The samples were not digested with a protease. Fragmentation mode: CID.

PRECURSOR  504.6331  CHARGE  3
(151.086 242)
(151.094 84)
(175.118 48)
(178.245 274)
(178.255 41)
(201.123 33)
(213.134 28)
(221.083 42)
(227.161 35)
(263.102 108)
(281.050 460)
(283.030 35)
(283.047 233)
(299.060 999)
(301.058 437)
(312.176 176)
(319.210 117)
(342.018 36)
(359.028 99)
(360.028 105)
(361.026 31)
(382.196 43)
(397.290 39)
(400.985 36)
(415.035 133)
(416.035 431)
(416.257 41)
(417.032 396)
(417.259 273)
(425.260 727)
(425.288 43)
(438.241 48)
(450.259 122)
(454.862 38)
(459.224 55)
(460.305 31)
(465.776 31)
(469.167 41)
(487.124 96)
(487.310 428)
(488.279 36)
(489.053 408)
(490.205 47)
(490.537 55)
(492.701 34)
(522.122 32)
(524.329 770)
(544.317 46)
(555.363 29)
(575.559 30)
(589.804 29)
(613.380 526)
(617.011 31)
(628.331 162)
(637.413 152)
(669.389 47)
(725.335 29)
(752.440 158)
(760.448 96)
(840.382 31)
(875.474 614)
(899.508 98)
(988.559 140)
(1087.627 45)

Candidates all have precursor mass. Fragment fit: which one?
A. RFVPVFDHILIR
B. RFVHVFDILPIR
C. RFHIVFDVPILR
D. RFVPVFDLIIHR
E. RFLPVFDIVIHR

Candidate E.

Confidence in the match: 99%
Ion assignments: y1 (175.118), y2 (312.176), y3 (425.260), y3(2+) (213.134), y4 (524.329), y5 (637.413), y5(2+) (319.210), y6 (752.440), y7 (899.508), y7(2+) (450.259), b3 (417.259), b5 (613.380), b6 (760.448), b7 (875.474), b7(2+) (438.241), b8 (988.559), b9 (1087.627), b9(2+) (544.317), b11(2+) (669.389), internal FD (263.102), internal PVFD (459.224)